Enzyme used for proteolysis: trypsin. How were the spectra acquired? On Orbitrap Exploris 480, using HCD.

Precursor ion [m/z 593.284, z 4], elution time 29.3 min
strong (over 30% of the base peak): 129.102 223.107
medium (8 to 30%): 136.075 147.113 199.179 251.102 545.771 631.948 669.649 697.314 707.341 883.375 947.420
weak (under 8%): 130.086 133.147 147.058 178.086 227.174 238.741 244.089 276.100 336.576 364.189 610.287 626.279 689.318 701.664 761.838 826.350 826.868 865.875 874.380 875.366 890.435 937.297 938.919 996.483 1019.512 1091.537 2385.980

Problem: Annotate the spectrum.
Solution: 147.113 = y1 | 1019.512 = y8 | 545.771 = y9²⁺ | 610.287 = y10²⁺ | 697.314 = y11²⁺ | 761.838 = y12²⁺ | 826.350 = y13²⁺ | 883.375 = y14²⁺ | 947.420 = y15²⁺ | 631.948 = y15³⁺ | 669.649 = y16³⁺ | 707.341 = y17³⁺ | 251.102 = b2 | 364.189 = b3 | 129.102 = y1-H2O | 130.086 = y1-NH3 | 874.380 = y14-H2O²⁺ | 938.919 = b15-H2O²⁺ | 223.107 = a2 | 199.179 = internal-LL-CO | 227.174 = internal-LL | 136.075 = Imm-Y

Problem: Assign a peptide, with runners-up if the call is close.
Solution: SYLLKNEEC(+71.04)EAEEERLSEK
Match confidence: 90%
Next best: none close

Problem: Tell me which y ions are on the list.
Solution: y1, y8, y9, y10, y11, y12, y13, y14, y15, y16 and y17.

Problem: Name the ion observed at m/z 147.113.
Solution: It is y1 at m/z 147.113: the last residue (K), charge 1+.